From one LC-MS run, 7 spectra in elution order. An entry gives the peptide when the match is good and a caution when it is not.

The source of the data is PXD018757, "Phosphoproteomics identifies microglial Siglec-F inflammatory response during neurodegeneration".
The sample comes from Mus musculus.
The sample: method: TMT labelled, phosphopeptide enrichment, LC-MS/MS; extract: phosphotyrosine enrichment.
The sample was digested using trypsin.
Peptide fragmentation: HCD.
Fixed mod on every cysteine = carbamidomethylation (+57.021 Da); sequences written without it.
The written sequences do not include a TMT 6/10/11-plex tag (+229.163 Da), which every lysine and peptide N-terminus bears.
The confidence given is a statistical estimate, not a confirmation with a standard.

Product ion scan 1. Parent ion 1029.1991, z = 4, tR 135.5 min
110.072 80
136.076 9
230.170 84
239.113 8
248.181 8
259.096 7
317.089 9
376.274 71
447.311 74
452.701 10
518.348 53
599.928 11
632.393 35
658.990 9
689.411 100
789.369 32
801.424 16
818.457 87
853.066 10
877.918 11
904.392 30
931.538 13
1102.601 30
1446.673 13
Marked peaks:
- 110.07: imm. H
- 136.08: imm. Y
- 230.17: tag ion
- 239.11: internal-TH
- 376.27: y1
- 447.31: y2
- 452.70: b6^2
- 518.35: y3
- 632.39: y4
- 689.41: y5
- 789.37: b5
- 801.42: y6-17
- 818.46: y6
- 904.39: b6
- 931.54: y7
- 1102.60: y9
- 1446.67: y11
Suggested sequence: YSGHDDLIRS[Phospho]DVS[Phospho]DIS[Phospho]THTVTY[Phospho]GNIEGNAAK, less likely / YSGHDDLIRS[Phospho]DVS[Phospho]DIST[Phospho]HTVTY[Phospho]GNIEGNAAK, less likely / YSGHDDLIRS[Phospho]DVS[Phospho]DISTHT[Phospho]VTY[Phospho]GNIEGNAAK, less likely / YSGHDDLIRSDVS[Phospho]DIS[Phospho]T[Phospho]HTVTY[Phospho]GNIEGNAAK, less likely
Precursor neutral mass: 4112.767 Da

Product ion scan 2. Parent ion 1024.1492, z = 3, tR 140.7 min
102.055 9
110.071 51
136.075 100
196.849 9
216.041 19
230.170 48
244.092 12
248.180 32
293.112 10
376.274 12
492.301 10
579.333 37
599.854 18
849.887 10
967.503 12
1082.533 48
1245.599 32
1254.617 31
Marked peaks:
- 102.06: imm. E
- 110.07: imm. H
- 136.08: imm. Y
- 216.04: imm. Y(ph)
- 230.17: tag ion
- 244.09: internal-QD
- 492.30: b2
- 579.33: b3
- 967.50: b6
- 1082.53: b7
- 1245.60: b8
- 1254.62: y11
Suggested sequence: VYSPYQDYY[Phospho]EVVPPNAHEATYVR with an M+1 precursor, more likely than not / VYSPYQDY[Phospho]YEVVPPNAHEATYVR with an M+1 precursor, less likely
Precursor neutral mass: 3069.426 Da (M+1 peak)

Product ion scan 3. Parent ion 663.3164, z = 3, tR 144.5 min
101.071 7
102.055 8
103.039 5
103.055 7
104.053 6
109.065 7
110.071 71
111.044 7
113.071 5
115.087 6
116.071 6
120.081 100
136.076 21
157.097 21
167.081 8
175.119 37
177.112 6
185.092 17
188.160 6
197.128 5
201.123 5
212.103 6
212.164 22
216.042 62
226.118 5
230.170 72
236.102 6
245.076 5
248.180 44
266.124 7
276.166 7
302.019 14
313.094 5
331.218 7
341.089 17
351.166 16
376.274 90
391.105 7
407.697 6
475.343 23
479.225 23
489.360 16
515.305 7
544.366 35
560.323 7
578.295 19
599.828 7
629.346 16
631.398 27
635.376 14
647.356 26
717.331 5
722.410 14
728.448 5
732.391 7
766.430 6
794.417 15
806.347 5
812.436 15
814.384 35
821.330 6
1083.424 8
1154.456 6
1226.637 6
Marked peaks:
- 104.05: imm. M
- 120.08: imm. F
- 136.08: imm. Y
- 175.12: y1
- 216.04: imm. Y(ph)
- 230.17: tag ion
- 276.17: y2
- 331.22: b1
- 407.70: y6^2
- 560.32: b4
- 629.35: b5-18
- 647.36: b5
- 717.33: y5
- 766.43: a6
- 794.42: b6
- 814.38: y6
Suggested sequence: TAGTSFM[Oxidation]MTPY[Phospho]VVTR with an M+1 precursor, more likely than not
Precursor neutral mass: 1986.927 Da (M+1 peak)

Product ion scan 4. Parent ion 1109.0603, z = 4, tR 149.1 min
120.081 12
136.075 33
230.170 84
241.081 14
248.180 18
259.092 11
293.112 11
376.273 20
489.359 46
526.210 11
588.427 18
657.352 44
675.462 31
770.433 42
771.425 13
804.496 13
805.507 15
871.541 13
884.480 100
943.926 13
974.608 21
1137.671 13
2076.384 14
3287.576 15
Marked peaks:
- 120.08: imm. F
- 136.08: imm. Y
- 230.17: tag ion
- 489.36: y2
- 588.43: y3
- 657.35: b4
- 675.46: y4
- 770.43: b5
- 804.50: y5
- 805.51: y5+i
- 884.48: b6
- 974.61: y7
- 1137.67: y8
Suggested sequence: NAQNINPSS[Phospho]SQNSQNFATYKEGYNVYGIESVKI with an M+1 precursor, less likely / NAQNINPSSSQNS[Phospho]QNFATYKEGYNVYGIESVKI with an M+1 precursor, less likely / NAQNINPSSS[Phospho]QNSQNFATYKEGYNVYGIESVKI with an M+1 precursor, less likely / NAQNINPS[Phospho]SSQNSQNFATYKEGYNVYGIESVKI with an M+1 precursor, less likely
Precursor neutral mass: 4432.212 Da (M+1 peak)

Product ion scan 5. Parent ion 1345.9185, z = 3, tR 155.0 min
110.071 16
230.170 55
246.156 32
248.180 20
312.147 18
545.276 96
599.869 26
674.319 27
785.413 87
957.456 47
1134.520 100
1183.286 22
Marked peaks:
- 110.07: imm. H
- 230.17: tag ion
- 246.16: y2
- 545.28: b3
- 674.32: b4
- 785.41: y7
- 957.46: y9
- 1134.52: b8
Suggested sequence: AEDEPYAEPYADYGGLQEHVY[Phospho]EEIGDAPELEAR with an M+1 precursor, less likely / AEDEPYAEPY[Phospho]ADYGGLQEHVYEEIGDAPELEAR with an M+1 precursor, less likely / AEDEPYAEPYADY[Phospho]GGLQEHVYEEIGDAPELEAR with an M+1 precursor, less likely
Precursor neutral mass: 4034.734 Da (M+1 peak)

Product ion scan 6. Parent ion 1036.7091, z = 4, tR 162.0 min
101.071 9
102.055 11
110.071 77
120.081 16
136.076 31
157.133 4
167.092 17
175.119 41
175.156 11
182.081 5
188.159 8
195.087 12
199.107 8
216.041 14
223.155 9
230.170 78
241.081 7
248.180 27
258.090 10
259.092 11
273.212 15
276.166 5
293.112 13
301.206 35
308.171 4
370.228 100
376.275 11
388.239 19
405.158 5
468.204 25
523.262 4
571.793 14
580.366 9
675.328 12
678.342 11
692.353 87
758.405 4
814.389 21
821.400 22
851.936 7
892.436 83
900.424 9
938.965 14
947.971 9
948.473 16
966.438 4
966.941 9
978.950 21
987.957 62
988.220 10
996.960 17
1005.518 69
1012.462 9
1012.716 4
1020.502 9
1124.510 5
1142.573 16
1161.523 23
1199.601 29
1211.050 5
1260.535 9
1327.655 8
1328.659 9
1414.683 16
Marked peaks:
- 101.07: imm. Q
- 102.06: imm. E
- 110.07: imm. H
- 120.08: imm. F
- 136.08: imm. Y
- 167.09: internal-GH-28
- 175.12: y1
- 195.09: internal-GH
- 216.04: imm. Y(ph)
- 230.17: tag ion
- 258.09: internal-PC
- 273.21: a1
- 301.21: b1
- 308.17: internal-GHL
- 370.23: b2-98
- 405.16: internal-PCF
- 468.20: b2
- 571.79: y9^2
- 580.37: b4-98
- 675.33: y5-17
- 678.34: b4
- 692.35: y5
- 758.41: b9-98^2
- 821.40: y6
- 892.44: y7
- 900.42: b11^2
- 1005.52: y8
- 1142.57: y9
- 1199.60: y10
- 1327.66: y11
- 1328.66: y11+i
- 1414.68: y12
Suggested sequence: AS[Phospho]PLY[Phospho]ATYKADSFS[Phospho]EGDDLSQGHLAEPCFLR, about even / AS[Phospho]PLY[Phospho]ATYKADS[Phospho]FSEGDDLSQGHLAEPCFLR, less likely / AS[Phospho]PLY[Phospho]ATY[Phospho]KADSFSEGDDLSQGHLAEPCFLR, less likely
Precursor neutral mass: 4142.807 Da

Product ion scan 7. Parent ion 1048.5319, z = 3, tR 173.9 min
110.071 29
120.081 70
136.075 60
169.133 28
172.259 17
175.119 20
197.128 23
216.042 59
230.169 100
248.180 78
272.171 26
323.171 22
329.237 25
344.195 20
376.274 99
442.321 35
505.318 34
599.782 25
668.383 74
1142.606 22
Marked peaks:
- 120.08: imm. F
- 136.08: imm. Y
- 169.13: internal-PV-28
- 197.13: internal-PV
- 216.04: imm. Y(ph)
- 230.17: tag ion
- 329.24: b1
- 344.20: internal-PVF
- 376.27: y1
- 442.32: b2
- 505.32: y2
- 668.38: y3
- 1142.61: b9
Suggested sequence: VIPLGGDCTVYPVFVNEAAY[Phospho]YEK with an M+1 precursor, about even / VIPLGGDCTVY[Phospho]PVFVNEAAYYEK with an M+1 precursor, less likely
From protein: Aspartoacylase (Aspa, Q8R3P0)
Precursor neutral mass: 3142.574 Da (M+1 peak)